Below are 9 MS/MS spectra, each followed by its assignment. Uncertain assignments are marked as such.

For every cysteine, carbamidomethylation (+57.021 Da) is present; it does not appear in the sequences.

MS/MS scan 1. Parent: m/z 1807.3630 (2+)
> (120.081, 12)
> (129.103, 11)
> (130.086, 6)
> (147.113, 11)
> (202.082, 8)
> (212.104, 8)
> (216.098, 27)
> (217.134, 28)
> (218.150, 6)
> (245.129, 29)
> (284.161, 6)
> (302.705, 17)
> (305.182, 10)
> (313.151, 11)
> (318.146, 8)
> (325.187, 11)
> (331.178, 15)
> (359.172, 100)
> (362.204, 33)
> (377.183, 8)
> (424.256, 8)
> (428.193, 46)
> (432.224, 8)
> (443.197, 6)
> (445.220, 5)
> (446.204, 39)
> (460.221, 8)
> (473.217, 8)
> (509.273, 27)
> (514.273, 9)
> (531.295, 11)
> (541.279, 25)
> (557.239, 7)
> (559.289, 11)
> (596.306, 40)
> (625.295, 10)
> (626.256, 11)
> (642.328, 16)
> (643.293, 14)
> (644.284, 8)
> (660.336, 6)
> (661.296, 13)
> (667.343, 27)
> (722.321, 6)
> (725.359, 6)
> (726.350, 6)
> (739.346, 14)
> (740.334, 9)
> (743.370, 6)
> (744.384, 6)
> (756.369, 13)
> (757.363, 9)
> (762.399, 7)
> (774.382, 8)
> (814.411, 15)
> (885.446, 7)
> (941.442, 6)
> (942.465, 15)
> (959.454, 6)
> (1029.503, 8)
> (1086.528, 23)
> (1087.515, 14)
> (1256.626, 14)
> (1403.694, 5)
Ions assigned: no assignments
Candidate sequences: none found

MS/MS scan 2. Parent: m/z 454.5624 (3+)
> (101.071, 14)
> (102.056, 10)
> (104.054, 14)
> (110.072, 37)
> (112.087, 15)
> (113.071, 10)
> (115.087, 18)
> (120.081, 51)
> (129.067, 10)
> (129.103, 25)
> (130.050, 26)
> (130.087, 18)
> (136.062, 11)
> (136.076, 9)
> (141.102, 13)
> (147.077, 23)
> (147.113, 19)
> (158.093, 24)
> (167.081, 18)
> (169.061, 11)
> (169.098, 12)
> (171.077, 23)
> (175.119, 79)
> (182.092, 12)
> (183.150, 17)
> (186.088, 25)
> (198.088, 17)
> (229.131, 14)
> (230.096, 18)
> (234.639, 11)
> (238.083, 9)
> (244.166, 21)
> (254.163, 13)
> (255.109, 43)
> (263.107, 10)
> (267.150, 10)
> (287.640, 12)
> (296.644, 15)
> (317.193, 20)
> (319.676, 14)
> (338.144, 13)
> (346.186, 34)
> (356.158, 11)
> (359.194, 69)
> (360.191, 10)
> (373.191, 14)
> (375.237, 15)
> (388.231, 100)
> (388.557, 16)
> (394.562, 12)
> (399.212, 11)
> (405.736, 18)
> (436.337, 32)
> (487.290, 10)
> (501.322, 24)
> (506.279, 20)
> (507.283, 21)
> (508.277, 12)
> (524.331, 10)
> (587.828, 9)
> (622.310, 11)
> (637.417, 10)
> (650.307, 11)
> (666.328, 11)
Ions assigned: 175.12 is y1 +R, 317.19 is y3 +AA, 388.23 is y4 +A, 501.32 is y5 +I, 129.07 is b2 +AG, 186.09 is b3 +G, 399.21 is b5 +RG, 229.13 is y2-NH3, 666.33 is b8-H3PO4, 101.07 is a2, 158.09 is a3, 112.09 is R-NH3 immonium
Candidate sequences:
1) AGGRGPTS(+79.97)PIAAAR (75%)
2) AGGRGPT(+79.97)SPIAAAR (25%)

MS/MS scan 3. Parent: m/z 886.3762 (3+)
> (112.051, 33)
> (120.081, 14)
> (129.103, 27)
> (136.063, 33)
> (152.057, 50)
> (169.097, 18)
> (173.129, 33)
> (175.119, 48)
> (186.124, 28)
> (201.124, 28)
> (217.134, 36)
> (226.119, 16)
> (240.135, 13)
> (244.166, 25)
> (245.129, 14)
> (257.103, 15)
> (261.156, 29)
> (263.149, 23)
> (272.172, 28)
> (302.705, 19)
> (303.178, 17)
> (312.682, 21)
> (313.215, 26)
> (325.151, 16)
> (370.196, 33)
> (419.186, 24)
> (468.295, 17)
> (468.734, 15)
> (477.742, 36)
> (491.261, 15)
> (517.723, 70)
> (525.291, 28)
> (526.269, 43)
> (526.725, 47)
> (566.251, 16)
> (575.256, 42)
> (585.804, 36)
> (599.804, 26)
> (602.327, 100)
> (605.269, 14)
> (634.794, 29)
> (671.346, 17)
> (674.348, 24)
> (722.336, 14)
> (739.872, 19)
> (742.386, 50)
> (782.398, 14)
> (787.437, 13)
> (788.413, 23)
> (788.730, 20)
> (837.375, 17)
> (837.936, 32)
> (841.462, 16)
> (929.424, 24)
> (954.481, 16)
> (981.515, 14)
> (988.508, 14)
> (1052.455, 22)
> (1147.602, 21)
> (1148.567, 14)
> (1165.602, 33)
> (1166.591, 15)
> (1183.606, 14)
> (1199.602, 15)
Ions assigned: 175.12 is y1 +R, 303.18 is y3 +AG, 602.33 is y6 +PTT, 722.34 is b5, 419.19 is b6^2 +D, 1052.46 is b8 +TN, 575.26 is b9^2 +P, 671.35 is y7-H3PO4, 742.39 is y8-H3PO4, 841.46 is y9-H3PO4, 525.29 is b4-H3PO4, 263.15 is b4-H3PO4^2, 312.68 is b5-H3PO4^2, 370.20 is b6-H3PO4^2, 954.48 is b8-H3PO4, 477.74 is b8-H3PO4^2, 517.72 is b8-H2O^2, 526.27 is b9-H3PO4^2, 566.25 is b9-H2O^2, 599.80 is b10-H3PO4^2, 217.13 is int. PF-CO, 245.13 is int. PF, 120.08 is F immonium
Candidate sequences:
1) RRET(+79.97)VDTNPFPSS(+79.97)AVAS(+79.97)PTTAGR (60%)
2) RRET(+79.97)VDTNPFPS(+79.97)SAVAS(+79.97)PTTAGR (40%)

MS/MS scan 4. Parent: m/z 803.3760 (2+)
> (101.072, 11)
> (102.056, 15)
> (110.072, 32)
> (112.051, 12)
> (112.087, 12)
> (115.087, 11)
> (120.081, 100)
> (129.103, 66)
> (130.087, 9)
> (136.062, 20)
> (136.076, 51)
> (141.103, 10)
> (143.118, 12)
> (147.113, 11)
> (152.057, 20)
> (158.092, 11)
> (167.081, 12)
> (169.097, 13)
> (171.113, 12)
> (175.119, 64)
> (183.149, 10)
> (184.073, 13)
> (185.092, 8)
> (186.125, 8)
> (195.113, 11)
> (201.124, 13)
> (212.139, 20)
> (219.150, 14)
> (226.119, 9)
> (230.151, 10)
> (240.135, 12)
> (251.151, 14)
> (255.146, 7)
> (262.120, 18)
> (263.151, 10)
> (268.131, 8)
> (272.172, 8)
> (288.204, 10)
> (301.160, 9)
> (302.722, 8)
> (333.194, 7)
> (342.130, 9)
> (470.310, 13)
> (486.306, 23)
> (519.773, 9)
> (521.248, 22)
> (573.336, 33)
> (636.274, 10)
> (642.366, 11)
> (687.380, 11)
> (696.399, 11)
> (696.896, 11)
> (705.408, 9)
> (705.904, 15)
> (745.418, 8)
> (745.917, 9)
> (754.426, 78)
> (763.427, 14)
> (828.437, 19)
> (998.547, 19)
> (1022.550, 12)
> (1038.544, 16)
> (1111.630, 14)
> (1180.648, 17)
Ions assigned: 175.12 is y1 +R, 288.20 is y2 +L, 573.34 is y5 +PTS, 230.15 is b2 +KT, 158.09 is y1-NH3, 642.37 is y6-H3PO4, 828.44 is y7-H3PO4, 998.55 is y9-H3PO4, 1111.63 is y10-H3PO4, 212.14 is b2-H2O, 112.09 is R-NH3 immonium
Candidate sequences:
1) KTS(+79.97)IGLWS(+79.97)PTSLR (95%)
Chemical formula: C65H110N18O25P2

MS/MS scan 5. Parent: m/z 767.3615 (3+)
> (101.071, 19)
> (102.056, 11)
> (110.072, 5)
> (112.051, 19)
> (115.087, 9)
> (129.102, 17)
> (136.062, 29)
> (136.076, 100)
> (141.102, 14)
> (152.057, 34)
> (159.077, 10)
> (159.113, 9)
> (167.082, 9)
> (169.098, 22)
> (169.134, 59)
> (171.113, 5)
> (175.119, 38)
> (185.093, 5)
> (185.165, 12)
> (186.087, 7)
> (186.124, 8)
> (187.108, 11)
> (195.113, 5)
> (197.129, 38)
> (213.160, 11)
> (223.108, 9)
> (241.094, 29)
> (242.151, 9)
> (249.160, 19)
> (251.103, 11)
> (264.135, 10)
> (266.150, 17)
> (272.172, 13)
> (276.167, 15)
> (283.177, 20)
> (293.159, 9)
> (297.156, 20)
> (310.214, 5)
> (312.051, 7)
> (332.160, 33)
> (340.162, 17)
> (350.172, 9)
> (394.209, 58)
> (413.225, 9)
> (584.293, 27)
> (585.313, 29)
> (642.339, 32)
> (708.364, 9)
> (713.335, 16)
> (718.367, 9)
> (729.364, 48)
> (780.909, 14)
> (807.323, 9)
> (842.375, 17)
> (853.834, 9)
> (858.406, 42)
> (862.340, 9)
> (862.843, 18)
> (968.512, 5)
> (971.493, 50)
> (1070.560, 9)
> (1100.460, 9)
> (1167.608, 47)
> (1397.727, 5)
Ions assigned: no assignments
Candidate sequences: unassigned

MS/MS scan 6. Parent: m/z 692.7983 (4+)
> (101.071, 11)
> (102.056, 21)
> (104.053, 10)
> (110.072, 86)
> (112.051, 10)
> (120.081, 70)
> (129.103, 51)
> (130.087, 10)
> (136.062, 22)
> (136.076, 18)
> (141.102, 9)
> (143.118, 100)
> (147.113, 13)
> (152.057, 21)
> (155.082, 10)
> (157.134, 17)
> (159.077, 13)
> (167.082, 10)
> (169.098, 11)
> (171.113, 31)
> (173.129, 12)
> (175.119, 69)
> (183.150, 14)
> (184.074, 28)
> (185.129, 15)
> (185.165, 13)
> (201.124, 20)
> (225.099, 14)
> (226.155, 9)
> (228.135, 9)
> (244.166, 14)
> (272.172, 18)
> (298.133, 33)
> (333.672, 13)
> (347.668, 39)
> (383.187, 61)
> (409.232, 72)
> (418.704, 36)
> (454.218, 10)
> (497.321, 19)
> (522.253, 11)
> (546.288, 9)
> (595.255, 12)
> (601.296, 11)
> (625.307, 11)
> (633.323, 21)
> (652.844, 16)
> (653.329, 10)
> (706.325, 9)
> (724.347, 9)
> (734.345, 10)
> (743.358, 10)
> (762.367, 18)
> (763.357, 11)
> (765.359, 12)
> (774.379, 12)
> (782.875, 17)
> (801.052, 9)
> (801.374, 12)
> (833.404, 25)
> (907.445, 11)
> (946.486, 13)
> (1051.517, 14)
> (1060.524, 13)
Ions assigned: no assignments
Candidate sequences: not identified

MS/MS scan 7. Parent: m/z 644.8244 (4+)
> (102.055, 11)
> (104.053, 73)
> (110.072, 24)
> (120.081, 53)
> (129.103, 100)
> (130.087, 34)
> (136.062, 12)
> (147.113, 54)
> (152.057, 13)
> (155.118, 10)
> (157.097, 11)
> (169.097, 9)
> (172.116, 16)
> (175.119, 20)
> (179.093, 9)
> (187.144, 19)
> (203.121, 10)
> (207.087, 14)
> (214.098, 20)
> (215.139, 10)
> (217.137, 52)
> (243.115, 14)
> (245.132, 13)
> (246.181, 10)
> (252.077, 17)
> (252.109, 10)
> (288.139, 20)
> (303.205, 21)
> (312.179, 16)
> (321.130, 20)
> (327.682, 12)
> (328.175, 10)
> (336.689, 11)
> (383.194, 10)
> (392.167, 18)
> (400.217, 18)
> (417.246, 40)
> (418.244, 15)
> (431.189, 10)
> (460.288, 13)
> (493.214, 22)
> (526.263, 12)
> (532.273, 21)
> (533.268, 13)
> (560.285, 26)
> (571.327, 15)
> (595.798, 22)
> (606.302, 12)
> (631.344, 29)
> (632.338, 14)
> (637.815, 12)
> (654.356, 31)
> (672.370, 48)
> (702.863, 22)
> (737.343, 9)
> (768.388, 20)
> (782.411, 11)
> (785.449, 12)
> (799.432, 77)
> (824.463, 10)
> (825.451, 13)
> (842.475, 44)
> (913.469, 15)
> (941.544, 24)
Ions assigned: no assignments
Candidate sequences: none found

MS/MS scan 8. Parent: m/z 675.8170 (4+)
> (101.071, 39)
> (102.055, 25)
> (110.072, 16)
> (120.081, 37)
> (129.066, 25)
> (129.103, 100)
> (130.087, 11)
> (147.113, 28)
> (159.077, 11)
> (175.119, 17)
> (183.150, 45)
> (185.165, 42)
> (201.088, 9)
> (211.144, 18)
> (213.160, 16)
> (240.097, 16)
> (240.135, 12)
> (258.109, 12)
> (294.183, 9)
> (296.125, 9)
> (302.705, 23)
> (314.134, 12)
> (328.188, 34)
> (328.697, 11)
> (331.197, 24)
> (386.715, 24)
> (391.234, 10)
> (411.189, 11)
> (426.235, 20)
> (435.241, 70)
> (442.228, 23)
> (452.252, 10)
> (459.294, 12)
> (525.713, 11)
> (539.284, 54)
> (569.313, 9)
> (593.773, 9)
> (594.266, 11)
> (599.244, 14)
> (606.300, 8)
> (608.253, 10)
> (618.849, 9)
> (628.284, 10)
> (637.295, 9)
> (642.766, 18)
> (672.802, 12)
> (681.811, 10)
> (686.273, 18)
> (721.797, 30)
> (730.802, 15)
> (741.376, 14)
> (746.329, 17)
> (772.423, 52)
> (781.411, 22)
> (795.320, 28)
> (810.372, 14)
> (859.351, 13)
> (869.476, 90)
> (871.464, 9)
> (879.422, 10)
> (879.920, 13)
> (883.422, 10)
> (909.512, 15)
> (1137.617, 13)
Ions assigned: no assignments
Candidate sequences: none found

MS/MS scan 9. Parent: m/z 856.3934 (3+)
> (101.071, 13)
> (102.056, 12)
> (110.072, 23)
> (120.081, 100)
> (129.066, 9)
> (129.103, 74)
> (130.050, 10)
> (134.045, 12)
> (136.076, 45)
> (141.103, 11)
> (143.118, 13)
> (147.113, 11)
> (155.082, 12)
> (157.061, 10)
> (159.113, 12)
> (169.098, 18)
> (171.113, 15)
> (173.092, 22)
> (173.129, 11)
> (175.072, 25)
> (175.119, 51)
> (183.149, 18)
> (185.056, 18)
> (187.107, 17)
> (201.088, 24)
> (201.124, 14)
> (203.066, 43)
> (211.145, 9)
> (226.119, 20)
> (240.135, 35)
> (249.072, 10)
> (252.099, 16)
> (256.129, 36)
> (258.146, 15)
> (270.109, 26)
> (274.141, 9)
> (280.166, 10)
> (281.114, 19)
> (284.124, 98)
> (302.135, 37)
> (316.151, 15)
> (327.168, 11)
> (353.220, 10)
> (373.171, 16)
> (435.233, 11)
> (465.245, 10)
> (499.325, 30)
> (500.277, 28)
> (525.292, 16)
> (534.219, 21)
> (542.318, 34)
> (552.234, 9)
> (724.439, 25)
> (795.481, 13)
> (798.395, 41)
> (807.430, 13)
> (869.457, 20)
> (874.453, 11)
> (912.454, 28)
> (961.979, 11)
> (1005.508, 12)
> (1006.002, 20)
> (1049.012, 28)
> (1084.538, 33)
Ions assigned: no assignments
Candidate sequences: unknown

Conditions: The sample was prepared from Neurospora crassa. What were the spectra measured on? Q Exactive.